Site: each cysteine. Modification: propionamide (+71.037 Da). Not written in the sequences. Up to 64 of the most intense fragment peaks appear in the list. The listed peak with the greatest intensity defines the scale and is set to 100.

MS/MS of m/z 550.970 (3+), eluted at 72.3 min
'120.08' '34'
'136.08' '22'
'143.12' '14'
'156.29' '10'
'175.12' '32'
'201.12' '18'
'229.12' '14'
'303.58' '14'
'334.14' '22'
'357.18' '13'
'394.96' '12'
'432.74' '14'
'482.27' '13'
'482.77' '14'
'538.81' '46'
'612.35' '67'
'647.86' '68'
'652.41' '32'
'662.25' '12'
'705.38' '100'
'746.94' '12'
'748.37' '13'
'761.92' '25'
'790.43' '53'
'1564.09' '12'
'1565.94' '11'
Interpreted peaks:
y12 2+: 705.38
y11 2+: 647.86
y10 2+: 612.35
y14 2+: 790.43
y9 2+: 538.81
immonium F: 120.08
y1: 175.12
y13 2+: 761.92
immonium Y: 136.08
int DAF: 334.14
int LD-CO: 201.12
y7 2+: 432.74
int LD: 229.12
y6-NH3: 748.37
b4: 357.18
y8 2+: 482.27
Putative peptide: AGLDAFLVVGDVYRR
Est. probability: 0.99
Calculated monoisotopic mass: 1649.8889 Da; Matched intensity: 79%; Backbone bonds with an ion: 9 of 14; Species: Bos taurus; Measured neutral mass: 1649.888 Da; Order taken from the database: V9-R14

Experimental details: Organism(s): Bos taurus. Experimental condition: strain: German Holstein; material: kidney cortex and medulla; medium: total mixed ration, 15% crude protein. The protein sample was treated with trypsin for digestion. Acquired on Q Exactive HF.